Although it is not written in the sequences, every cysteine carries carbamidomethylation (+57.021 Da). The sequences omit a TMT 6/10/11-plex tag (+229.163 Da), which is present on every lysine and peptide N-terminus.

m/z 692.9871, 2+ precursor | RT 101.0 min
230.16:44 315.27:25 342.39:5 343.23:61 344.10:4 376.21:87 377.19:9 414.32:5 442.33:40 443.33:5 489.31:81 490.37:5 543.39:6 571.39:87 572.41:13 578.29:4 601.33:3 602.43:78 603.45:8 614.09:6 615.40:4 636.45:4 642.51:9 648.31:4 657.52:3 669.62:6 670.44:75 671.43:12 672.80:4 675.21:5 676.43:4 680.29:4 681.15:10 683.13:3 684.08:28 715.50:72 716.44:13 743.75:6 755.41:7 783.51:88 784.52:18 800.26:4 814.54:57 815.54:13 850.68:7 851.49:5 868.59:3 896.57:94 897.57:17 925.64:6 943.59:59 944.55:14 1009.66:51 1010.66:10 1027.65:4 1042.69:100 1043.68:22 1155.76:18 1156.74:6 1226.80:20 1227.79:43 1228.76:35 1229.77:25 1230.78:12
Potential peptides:
  IVEVLLIK (99%)
Elemental formula: C61[13C]8H123N11[15N]2O15; Intensity explained: 81%; From protein: RNA binding motif protein, X-linked-like-1 (RBMXL1, Q96E39); Residues: 34-41; Taxon: Homo sapiens; Measured neutral mass: 1383.960 Da; Residues whose order the peaks leave open: none
Peak assignments:
y1 +K 376.21
y2 +I 489.31
y3 +L 602.43
y4 +L 715.50
y5 +V 814.54
y6 +E 943.59
y7 +V 1042.69
b1 +I 343.23
b2 +V 442.33
b3 +E 571.39
b4 +V 670.44
b5 +L 783.51
b6 +L 896.57
b7 +I 1009.66
y6-18 925.64
a1 315.27
a2 414.32
a3 543.39
a4 642.51
a5 755.41
a6 868.59
precursor-18^2+ 684.08
y1 isotope 377.19
b2 isotope 443.33
y2 isotope 490.37
b3 isotope 572.41
y3 isotope 603.45
b4 isotope 671.43
y4 isotope 716.44
b5 isotope 784.52
y5 isotope 815.54
b6 isotope 897.57
y6 isotope 944.55
b7 isotope 1010.66
y7 isotope 1043.68

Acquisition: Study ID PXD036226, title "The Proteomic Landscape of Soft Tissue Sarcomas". Sample source (organism): Homo sapiens. The sample was digested using trypsin. Mass spectrometer: Orbitrap Fusion Lumos. Fragmentation method: CID. Fragment masses are of low resolution, good to about 0.5 m/z.